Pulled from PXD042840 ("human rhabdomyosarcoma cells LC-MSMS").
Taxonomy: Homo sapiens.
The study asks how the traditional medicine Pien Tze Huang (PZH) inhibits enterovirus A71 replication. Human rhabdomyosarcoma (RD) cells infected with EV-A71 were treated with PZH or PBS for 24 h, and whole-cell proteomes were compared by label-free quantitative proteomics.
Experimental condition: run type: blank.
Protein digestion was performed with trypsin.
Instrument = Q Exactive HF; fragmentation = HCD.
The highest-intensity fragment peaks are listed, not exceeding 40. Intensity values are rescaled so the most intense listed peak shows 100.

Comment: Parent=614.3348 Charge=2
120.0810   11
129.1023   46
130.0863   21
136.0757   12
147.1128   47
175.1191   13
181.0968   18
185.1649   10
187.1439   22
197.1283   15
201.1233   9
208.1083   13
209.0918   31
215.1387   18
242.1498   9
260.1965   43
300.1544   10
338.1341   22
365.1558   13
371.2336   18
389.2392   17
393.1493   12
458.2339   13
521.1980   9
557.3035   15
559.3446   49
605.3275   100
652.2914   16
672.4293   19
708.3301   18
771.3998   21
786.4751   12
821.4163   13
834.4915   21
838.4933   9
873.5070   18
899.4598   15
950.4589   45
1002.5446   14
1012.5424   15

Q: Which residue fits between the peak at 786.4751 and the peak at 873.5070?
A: The spacing comes out at 87.0319. That corresponds to serine (S), residue mass 87.0320.

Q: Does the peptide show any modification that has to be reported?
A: No, none to report.

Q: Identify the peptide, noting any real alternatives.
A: QPESNLGIEIK, 99%

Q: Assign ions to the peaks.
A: 129.1023 -> y1-18, 130.0863 -> y1-17, 147.1128 -> y1, 208.1083 -> b2-18, 209.0918 -> b2-17, 260.1965 -> y2, 300.1544 -> int GIE, 338.1341 -> b3-17, 389.2392 -> y3, 559.3446 -> y5, 605.3275 -> precursor-18(2+), 652.2914 -> b6-17, 672.4293 -> y6, 708.3301 -> b7-18, 786.4751 -> y7, 821.4163 -> b8-18, 873.5070 -> y8, 950.4589 -> b9-18, 1002.5446 -> y9

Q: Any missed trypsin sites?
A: None.

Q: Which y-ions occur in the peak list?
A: y1, y2, y3, y5, y6, y7, y8 and y9.